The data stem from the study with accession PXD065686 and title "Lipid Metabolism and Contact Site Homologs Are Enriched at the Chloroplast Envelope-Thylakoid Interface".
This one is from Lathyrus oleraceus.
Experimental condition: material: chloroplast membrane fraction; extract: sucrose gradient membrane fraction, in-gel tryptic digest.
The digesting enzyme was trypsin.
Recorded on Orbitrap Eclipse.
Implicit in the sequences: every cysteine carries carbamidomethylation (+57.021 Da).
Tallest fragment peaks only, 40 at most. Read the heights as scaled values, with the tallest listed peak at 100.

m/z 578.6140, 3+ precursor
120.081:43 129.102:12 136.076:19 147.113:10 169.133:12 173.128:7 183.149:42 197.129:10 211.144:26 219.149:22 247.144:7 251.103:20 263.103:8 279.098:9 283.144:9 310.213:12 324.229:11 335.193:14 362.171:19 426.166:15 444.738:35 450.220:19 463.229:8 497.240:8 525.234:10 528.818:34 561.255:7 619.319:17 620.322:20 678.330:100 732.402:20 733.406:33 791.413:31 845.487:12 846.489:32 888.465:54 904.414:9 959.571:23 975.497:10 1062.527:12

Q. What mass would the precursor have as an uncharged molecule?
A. (m/z − 1.00728) × 3 = 1732.820 Da.

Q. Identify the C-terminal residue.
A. K, lysine.

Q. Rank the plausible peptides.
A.
* VFDYFSSPIVEDSTK - confident

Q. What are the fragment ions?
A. 147.11 (y1+) | 335.19 (y3+) | 450.22 (y4+) | 678.33 (y6+) | 791.41 (y7+) | 888.47 (y8+) | 444.74 (y8++) | 975.50 (y9+) | 1062.53 (y10+) | 247.14 (b2+) | 362.17 (b3+) | 525.23 (b4+) | 129.10 (y1-H2O+) | 561.26 (y5-H2O+) | 219.15 (a2+) | 497.24 (a4+) | 183.15 (int(PI-CO)) | 211.14 (int(PI)) | 251.10 (int(DY-CO)) | 263.10 (int(FD)) | 279.10 (int(DY)) | 310.21 (int(PIV)) | 426.17 (int(FDY)) | 120.08 (imm(F)) | 136.08 (imm(Y))

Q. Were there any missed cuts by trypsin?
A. No site was missed.

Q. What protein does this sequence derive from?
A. ATP synthase delta chain, chloroplastic (ATPD, Q02758, Pisum sativum), residues 105 to 119 (not unique: other genes encoding it, 1).

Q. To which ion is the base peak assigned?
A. m/z 678.330, ion y6+, the last 6 residues (VEDSTK), charge 1+.

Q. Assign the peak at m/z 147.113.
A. m/z 147.113 is y1+: the last residue (K), charge 1+.